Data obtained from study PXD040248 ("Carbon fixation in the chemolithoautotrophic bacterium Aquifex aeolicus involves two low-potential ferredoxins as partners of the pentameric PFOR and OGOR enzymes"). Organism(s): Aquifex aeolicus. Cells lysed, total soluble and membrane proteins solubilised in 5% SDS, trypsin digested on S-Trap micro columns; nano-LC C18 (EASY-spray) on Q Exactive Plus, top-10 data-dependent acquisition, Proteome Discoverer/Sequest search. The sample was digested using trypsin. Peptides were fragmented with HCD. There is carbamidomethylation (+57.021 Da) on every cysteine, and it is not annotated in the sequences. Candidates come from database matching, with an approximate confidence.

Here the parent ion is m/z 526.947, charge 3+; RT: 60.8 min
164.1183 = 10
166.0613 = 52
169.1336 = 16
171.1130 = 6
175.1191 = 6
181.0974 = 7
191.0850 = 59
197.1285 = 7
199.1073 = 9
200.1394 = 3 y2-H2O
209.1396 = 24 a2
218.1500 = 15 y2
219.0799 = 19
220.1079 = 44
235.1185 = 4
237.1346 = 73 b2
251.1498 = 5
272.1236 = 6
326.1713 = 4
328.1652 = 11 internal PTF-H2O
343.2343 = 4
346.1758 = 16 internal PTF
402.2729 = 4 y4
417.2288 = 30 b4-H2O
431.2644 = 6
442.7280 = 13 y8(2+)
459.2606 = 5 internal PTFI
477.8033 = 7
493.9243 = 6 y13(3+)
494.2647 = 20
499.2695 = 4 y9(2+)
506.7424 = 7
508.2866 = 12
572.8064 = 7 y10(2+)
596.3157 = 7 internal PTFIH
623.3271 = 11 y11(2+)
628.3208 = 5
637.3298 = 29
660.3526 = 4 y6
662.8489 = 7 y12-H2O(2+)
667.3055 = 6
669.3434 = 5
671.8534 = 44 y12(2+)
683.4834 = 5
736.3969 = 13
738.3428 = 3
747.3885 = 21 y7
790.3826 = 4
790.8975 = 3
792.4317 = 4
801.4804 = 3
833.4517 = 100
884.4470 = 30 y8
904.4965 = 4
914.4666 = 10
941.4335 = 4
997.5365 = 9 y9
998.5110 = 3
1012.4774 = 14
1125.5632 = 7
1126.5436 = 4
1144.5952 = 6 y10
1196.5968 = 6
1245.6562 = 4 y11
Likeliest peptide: VHPTFIHSEEALAK (confident)
Molecular formula: C72H111N19O21; Theoretical neutral mass: 1577.8202 Da; Intensity explained: 40%; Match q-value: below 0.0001; From protein: Homoserine dehydrogenase (ENJ61_05525, A0A7C5L2Y5); Species: Aquifex aeolicus
Likely also present: M(ox)APVEAYVR, charge 2, m/z 526.27; its peaks: y1 175.1191; b2 219.0799; y4 508.2866; y5 637.3298; y6 736.3969; y7 833.4517